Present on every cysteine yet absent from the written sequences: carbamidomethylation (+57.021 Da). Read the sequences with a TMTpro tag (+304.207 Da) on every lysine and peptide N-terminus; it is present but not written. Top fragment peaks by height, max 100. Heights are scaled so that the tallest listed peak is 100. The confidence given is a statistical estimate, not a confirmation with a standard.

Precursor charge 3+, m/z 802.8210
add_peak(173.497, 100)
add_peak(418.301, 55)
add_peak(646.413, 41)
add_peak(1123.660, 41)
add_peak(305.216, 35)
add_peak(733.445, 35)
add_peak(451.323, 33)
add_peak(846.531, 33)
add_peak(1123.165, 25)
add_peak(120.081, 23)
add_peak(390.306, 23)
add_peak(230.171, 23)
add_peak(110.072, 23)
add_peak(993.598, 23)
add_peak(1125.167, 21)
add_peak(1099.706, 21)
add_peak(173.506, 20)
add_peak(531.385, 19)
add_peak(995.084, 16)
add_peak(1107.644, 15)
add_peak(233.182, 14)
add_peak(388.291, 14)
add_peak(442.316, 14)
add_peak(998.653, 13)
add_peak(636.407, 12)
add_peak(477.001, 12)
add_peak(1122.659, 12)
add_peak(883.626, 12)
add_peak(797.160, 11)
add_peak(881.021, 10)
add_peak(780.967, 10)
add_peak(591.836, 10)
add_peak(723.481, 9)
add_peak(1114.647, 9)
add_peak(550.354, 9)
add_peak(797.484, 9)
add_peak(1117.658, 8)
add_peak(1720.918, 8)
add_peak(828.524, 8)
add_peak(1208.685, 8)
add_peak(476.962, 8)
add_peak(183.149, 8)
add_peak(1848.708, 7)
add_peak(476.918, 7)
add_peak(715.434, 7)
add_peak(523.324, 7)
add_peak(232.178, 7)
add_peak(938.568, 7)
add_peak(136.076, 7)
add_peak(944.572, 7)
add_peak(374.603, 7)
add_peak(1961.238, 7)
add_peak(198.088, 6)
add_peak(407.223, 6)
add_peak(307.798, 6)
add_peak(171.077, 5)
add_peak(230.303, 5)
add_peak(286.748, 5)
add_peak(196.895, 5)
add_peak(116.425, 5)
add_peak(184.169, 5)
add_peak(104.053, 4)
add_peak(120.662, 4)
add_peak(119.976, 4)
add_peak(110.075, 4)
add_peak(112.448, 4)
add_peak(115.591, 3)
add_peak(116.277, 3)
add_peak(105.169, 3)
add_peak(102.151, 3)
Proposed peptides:
* IIDSLFNTVTDKK: 0.99
PTMs: only the fixed ones
Chemical formula: C91[13C]21H187N19[15N]6O31
Share of listed intensity explained: 46%
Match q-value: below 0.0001
From protein: UDP-glucose 6-dehydrogenase (Ugdh, O70475)
Organism: Mus musculus
Residues whose order the peaks leave open: none
Matched peaks: {"451.32": "y1 +K", "883.63": "y2 +K", "442.32": "y2^2+", "998.65": "y3 +D", "1099.71": "y4 +T", "550.35": "y4^2+", "780.97": "y8^2+", "881.02": "y10^2+ +SL", "995.08": "y12^2+ +ID", "418.30": "b1 +I", "531.39": "b2 +I", "646.41": "b3 +D", "733.45": "b4 +S", "846.53": "b5 +L", "993.60": "b6 +F", "1107.64": "b7 +N", "1208.69": "b8 +T", "715.43": "b4-H2O", "828.52": "b5-H2O", "390.31": "a1", "120.08": "imm. F", "305.22": "intact tag"}

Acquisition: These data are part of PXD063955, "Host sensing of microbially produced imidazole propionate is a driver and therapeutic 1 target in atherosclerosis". The sample derives from Mus musculus. Enzymatic digestion was performed using trypsin. Measured on Orbitrap Fusion (HCD).